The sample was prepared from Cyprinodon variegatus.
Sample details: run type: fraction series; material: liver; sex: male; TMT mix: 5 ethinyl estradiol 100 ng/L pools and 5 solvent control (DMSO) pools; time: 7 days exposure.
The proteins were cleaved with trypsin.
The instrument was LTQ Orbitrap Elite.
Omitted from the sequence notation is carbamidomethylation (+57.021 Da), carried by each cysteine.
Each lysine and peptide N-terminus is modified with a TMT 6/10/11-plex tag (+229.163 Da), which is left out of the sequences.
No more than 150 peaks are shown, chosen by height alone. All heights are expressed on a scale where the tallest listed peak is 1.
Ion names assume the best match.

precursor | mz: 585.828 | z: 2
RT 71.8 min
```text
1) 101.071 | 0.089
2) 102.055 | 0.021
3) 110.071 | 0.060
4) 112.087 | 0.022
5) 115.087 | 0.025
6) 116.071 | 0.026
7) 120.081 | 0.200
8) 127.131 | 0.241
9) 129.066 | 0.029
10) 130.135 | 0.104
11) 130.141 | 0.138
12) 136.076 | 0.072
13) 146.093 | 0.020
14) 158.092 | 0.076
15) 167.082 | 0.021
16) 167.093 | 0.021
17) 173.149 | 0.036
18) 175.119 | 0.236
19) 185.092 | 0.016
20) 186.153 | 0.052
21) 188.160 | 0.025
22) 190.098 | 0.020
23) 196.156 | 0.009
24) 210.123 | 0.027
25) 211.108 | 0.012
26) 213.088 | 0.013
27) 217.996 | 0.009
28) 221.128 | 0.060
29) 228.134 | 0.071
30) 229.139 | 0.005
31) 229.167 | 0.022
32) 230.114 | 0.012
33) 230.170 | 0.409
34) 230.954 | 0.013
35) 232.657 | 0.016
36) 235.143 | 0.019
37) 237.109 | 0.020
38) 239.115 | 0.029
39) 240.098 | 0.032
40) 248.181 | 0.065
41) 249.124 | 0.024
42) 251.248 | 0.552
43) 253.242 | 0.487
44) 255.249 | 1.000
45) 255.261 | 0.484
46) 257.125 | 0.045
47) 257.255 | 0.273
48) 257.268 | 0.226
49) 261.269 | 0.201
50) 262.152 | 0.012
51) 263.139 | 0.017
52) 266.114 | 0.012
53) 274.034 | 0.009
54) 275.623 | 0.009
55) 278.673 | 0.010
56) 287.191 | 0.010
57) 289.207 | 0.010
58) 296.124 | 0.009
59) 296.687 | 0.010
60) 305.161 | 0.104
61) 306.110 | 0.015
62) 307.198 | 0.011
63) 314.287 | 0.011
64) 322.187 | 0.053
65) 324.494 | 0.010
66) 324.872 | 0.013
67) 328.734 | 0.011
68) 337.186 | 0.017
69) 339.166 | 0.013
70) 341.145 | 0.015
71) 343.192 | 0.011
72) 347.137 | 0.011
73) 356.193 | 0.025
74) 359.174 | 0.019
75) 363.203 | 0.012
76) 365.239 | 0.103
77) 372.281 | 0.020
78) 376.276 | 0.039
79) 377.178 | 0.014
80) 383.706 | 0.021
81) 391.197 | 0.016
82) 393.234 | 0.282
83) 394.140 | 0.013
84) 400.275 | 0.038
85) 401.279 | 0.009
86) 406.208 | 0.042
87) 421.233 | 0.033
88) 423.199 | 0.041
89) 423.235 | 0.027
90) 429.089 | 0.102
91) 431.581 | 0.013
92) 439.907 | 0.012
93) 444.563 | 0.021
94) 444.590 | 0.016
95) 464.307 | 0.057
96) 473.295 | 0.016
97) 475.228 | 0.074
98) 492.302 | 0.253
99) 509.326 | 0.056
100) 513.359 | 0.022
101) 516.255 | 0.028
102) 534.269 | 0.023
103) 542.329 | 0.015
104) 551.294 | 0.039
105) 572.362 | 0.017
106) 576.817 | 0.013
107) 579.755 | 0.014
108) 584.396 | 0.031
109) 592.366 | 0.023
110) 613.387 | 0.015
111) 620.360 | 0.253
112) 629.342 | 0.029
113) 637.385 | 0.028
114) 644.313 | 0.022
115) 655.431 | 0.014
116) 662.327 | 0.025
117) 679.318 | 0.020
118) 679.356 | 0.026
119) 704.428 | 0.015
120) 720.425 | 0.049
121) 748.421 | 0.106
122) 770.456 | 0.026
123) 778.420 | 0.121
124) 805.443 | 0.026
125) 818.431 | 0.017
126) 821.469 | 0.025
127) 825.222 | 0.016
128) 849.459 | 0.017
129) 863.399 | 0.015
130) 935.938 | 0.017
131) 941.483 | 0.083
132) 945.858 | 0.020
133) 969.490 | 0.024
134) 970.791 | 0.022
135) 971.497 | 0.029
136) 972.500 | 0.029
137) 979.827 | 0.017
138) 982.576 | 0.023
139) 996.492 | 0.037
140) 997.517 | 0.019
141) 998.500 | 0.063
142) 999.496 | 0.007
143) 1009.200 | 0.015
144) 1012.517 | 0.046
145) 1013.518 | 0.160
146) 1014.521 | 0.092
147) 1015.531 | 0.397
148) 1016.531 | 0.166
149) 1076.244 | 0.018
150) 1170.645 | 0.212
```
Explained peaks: y(1) 175.119; y(2) 322.187; y(3) 423.235; y(4) 551.294; y(5) 679.356; y(6) 778.420; b(1) 393.234; b(2) 492.302; b(3) 620.360; b(4) 748.421; b(5) 849.459; y(1)-NH3 158.092; y(2)-NH3 305.161; y(3)-NH3 406.208; y(4)-NH3 534.269; y(5)-NH3 662.327; a(1) 365.239; a(2) 464.307; a(3) 592.366; a(4) 720.425; a(5) 821.469; prec-H2O²⁺ 576.817; prec 1170.645; internal-VQQ 356.193; Imm-Q 101.071; Imm-R-NH3 112.087; Imm-F 120.081; Imm-Y 136.076; intact tag 230.170; reporter 127.131; reporter 130.135; reporter 130.141
Best match: YVQQTFR
Confidence in the match: confident
Molecular formula: C51[13C]4H84N13[15N]O14
Share of listed intensity explained: 34%
Backbone bonds with an ion: 6 of 6
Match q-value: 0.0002